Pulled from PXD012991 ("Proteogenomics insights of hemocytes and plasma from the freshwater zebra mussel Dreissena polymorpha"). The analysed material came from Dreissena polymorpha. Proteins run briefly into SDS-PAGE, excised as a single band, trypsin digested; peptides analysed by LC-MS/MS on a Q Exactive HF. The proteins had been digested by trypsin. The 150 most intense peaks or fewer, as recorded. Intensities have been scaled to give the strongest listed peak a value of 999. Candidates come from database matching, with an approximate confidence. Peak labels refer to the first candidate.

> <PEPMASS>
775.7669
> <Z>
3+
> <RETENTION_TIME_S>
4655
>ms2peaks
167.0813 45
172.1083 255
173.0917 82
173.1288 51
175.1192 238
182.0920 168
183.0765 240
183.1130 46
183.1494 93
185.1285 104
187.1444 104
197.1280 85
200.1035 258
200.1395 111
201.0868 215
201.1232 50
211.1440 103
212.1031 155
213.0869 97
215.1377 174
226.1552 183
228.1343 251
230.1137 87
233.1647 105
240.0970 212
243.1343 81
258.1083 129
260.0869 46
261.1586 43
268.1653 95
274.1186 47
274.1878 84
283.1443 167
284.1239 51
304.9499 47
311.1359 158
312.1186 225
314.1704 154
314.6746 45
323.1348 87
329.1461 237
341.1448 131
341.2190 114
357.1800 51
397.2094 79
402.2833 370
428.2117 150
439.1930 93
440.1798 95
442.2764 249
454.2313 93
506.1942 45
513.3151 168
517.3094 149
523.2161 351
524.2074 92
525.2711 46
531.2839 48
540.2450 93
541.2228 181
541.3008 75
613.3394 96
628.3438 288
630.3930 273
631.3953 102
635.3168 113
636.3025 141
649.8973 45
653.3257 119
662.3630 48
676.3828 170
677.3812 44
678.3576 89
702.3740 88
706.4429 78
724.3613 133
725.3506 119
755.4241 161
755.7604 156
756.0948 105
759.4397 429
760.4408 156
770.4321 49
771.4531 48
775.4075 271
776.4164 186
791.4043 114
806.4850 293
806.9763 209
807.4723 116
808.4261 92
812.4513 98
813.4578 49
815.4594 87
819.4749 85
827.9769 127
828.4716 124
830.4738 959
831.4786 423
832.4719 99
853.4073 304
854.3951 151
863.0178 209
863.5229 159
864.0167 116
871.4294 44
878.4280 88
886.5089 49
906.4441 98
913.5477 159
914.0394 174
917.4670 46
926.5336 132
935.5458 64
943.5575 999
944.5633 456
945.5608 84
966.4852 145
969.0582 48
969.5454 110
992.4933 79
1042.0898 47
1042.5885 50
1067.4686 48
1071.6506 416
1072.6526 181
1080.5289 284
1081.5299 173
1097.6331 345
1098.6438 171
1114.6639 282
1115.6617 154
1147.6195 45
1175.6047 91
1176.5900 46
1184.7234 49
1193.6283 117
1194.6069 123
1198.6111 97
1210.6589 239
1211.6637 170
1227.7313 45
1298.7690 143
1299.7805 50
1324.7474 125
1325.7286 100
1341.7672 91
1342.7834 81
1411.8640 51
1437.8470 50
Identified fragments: no assignments
Best candidate: no peptide assigned
Measured neutral mass: 2324.279 Da